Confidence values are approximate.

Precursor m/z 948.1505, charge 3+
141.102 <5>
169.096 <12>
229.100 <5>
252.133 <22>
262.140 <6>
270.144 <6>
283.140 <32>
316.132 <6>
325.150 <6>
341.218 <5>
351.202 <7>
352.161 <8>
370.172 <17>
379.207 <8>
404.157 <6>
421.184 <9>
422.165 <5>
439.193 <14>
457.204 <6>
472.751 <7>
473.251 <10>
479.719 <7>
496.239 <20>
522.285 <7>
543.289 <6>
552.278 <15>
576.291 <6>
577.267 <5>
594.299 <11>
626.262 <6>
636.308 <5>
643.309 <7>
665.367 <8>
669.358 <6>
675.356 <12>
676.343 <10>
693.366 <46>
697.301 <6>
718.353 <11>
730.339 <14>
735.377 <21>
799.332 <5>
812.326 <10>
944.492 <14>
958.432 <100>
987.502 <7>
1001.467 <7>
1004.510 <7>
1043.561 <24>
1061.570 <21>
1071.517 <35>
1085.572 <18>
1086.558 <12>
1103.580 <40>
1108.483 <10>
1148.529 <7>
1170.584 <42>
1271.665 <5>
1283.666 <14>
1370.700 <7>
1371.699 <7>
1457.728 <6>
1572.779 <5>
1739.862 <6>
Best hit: no peptide assigned
Precursor neutral mass: 2841.430 Da

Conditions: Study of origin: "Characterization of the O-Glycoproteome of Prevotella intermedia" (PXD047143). Sample: Prevotella intermedia ATCC 25611 = DSM 20706. The sample: strain: ATCC 25611. Proteolysis: trypsin. Instrument for these spectra: Orbitrap Fusion Lumos.